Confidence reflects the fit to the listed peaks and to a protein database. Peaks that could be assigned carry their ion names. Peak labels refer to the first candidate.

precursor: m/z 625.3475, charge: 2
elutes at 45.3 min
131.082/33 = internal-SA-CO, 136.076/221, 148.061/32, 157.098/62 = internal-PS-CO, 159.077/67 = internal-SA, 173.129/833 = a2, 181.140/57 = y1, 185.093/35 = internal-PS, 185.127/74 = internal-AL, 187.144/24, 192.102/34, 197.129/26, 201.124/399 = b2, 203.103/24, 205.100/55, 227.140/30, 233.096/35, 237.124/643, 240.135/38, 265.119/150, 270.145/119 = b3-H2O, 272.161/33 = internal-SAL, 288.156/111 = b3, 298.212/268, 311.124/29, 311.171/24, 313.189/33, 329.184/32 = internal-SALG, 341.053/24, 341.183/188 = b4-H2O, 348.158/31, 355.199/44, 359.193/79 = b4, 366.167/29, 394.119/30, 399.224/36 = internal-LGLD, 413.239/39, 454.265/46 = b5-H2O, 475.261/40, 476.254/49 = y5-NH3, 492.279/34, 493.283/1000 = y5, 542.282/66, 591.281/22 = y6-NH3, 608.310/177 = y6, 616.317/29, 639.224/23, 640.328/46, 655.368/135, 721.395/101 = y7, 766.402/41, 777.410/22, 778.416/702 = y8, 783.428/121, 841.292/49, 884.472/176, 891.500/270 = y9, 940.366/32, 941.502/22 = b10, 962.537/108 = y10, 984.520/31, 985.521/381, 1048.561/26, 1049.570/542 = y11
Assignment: TVSALGLDPSGAR[Label:13C(6)]
Probability: 99%
Mods: a heavy SILAC label on R13
Intensity explained: 63%
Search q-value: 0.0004
Order not shown by the fragments: T1-V2, P9-S10, G11-A12

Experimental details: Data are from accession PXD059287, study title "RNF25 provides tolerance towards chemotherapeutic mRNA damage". Sample from Homo sapiens. Experimental condition: strain: HAP1; material: cells; dose: 5 µM; time: 4 hours; extract: diGly (ubiquitin remnant) peptide enrichment. The digestion used trypsin. Spectra were acquired by HCD fragmentation; the instrument was Q Exactive Plus.